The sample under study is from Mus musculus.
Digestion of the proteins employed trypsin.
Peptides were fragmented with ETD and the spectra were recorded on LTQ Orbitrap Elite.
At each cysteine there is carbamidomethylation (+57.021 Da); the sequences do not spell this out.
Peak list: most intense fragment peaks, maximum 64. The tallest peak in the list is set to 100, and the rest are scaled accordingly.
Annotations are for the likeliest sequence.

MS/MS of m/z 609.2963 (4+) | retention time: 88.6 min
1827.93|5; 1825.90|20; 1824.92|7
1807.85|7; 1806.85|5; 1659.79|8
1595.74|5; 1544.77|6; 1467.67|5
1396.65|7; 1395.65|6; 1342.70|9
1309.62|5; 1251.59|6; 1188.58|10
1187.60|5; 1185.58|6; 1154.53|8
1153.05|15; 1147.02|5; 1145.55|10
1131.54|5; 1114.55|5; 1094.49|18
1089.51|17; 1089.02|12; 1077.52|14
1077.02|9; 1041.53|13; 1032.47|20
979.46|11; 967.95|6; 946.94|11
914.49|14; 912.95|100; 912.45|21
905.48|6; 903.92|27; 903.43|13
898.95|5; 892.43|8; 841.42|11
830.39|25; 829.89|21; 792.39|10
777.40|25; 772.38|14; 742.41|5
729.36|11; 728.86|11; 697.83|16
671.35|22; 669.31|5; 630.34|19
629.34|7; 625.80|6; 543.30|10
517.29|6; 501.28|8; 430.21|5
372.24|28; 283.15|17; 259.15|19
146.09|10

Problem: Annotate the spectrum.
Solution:
517.29  y4
742.41  y6
259.15  z2
372.24  z3
501.28  z4
629.34  z5
841.42  z7
1041.53  z9
1185.58  z11
671.35  z12^2
728.86  z13^2
772.38  z14^2
829.89  z15^2
903.43  z16^2
946.94  z17^2
1077.02  z19^2
1145.55  z20^2
146.09  c1
283.15  c2
543.30  c4
630.34  c5
777.40  c6
892.43  c7
979.46  c8
1094.49  c9
625.80  c10^2
669.31  c11^2
697.83  c12^2
1806.85  c16
903.92  c16^2
967.95  c17^2
1032.47  c18^2
1089.02  c19^2
1153.05  c20^2
1342.70  z12+1
1659.79  z15+1
729.36  z13^2 13C
830.39  z15^2 13C
1077.52  z19^2 13C
1089.51  c19^2 13C
1807.85  c16 13C

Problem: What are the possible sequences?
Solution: QHFISFDSDRSGTVDPQELQK
Confidence: 99%
Alternative assignments: none

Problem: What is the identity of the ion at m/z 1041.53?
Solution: The peak at m/z 1041.53 comes from z9, that is, the last 9 residues (TVDPQELQK), charge 1+.

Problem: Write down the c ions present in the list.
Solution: c1, c2, c4, c5, c6, c7, c8, c9, c10, c11, c12, c16, c17, c18, c19 and c20.

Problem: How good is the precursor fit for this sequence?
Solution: m/z calculated: 609.2963. Resulting error: 0.0 ppm.

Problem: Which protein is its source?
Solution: Sorcin (Sri, Q6P069), residues 107 to 127.